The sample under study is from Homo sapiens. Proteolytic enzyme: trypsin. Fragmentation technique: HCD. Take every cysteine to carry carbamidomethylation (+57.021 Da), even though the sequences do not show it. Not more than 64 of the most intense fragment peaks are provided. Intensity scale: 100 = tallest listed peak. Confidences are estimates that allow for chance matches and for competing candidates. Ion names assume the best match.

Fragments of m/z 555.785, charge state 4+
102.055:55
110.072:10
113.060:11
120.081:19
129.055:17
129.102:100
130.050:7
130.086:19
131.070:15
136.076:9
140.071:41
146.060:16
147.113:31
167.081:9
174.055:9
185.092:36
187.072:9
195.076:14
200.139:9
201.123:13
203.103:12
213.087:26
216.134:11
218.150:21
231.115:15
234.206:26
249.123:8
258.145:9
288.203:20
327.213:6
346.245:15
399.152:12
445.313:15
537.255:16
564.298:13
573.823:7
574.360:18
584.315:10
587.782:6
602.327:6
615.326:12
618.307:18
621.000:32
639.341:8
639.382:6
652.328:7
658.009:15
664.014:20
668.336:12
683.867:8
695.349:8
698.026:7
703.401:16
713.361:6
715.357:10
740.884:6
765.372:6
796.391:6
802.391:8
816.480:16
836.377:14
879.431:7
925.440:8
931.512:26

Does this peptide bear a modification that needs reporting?
Negative.

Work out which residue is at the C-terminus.
Lysine, K.

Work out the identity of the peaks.
mz,ion
147.11,y1 +K
218.15,y2 +A
346.25,y3 +K
445.31,y4 +V
574.36,y5 +E
703.40,y6 +E
816.48,y7 +L
931.51,y8 +D
573.82,y10++ +SK
639.34,y11++ +M
564.30,y14+++ +RQE
621.00,y16+++ +GL
664.01,y17+++ +E
668.34,b17+++
129.10,y1-H2O
130.09,y1-NH3
200.14,y2-H2O
201.12,y2-NH3
695.35,y12-NH3++
213.09,b2-H2O
399.15,b4-H2O
796.39,b7-H2O
925.44,b8-H2O
102.06,a1
203.10,a2
187.07,int. EG
216.13,int. SK
327.21,int. GLR

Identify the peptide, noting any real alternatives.
  ETEGLRQEMSKDLEEVKAK (confidence 0.99)

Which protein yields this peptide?
Apolipoprotein A-I (APOA1, P02647), residues 102 to 120.

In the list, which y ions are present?
y1, y2, y3, y4, y5, y6, y7, y8, y10, y11, y14, y16 and y17.

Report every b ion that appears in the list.
b17.

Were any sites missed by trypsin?
The sequence shows 3: after R6, K11 and K17.